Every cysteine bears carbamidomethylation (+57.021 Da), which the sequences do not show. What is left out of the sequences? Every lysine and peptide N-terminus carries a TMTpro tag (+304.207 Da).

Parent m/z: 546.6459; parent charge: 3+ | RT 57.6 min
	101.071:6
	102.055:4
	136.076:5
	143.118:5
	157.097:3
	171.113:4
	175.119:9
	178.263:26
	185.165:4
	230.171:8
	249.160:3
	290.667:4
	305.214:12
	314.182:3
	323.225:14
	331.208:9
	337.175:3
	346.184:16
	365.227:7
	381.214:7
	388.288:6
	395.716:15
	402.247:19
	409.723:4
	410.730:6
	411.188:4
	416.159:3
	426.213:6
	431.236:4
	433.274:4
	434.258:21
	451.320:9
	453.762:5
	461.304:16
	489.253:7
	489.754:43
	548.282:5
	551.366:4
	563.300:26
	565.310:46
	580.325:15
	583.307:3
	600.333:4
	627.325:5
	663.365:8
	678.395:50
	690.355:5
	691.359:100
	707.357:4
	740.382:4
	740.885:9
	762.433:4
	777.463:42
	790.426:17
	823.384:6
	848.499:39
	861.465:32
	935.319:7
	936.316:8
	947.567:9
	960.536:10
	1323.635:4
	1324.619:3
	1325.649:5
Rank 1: EEQVAVIYAGVR (prob. 0.99)
PTMs: only the fixed ones
Molecular formula: C67[13C]7H121N17[15N]2O22
Calculated mass: 1636.9109 Da
Precursor error: +3.0 ppm
Matched intensity: 61%
Bond coverage: 10 of 11
Protein: ATP synthase F(1) complex subunit alpha, mitochondrial (Atp5f1a, Q03265)
Residues: 482-493
Precursor neutral mass: 1636.916 Da
Cleavage: one end was not made by the enzyme
Peaks accounted for: y1 at 175.119; y3 at 331.208; y4 at 402.247; y5 at 565.310; y6 at 678.395; y7 at 777.463; y8 at 848.499; y9 at 947.567; b1 at 434.258; b2 at 563.300; b3 at 691.359; b4 at 790.426; b5 at 861.465; b6 at 960.536; y3-NH3 at 314.182; y5-NH3 at 548.282; a3 at 663.365; a4 at 762.433; VA-CO internal at 143.118; GV internal at 157.097; VA internal at 171.113; Q immonium at 101.071; E immonium at 102.055; Y immonium at 136.076; intact tag at 305.214

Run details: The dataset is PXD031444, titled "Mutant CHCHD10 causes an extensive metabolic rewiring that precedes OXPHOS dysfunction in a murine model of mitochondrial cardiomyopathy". The sample material stems from Mus musculus. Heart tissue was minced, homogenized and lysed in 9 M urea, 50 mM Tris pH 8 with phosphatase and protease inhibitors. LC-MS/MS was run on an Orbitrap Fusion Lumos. Conditions of this sample: material: heart. The peptides result from digestion with trypsin. Instrument used: Orbitrap Fusion Lumos. Fragmentation used: HCD.